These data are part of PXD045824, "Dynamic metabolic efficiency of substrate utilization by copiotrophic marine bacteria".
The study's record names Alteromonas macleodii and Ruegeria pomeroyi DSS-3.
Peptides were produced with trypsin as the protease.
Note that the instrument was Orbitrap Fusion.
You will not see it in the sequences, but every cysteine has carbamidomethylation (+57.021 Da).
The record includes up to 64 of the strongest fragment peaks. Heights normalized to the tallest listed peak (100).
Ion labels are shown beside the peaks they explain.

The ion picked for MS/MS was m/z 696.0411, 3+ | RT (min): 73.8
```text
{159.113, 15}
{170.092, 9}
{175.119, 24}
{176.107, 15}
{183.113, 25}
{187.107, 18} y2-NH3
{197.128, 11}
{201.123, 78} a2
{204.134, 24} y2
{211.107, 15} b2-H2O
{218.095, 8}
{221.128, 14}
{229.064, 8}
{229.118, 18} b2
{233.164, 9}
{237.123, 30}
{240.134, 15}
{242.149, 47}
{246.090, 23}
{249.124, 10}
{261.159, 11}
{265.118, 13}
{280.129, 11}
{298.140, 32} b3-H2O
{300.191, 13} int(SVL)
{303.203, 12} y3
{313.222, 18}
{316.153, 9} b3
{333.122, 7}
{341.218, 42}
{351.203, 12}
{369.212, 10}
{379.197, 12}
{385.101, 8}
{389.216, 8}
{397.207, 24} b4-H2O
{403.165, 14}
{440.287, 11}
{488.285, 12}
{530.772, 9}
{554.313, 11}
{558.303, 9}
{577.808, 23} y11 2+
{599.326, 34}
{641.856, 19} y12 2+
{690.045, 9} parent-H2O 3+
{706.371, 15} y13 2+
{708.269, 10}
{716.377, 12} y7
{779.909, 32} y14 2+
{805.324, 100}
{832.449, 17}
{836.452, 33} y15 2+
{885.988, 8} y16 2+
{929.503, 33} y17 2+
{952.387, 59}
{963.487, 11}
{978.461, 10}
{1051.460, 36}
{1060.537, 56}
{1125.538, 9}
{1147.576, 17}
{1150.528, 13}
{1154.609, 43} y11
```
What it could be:
* EVSVLFEKPGRQPGQMVGK (confident, 99%)
Mods: none
Molecular formula: C92H152N26O27S
Intensity explained: 36%
Cleavages seen: 10 of 18
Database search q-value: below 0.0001
Measured neutral mass: 2085.101 Da
Probable co-eluting peptide: NMSPMSAEATVVR (2+, m/z 696.83): y1 175.119, b2 246.090, b3 333.122, y8 832.449, y9 963.487, y11 1147.576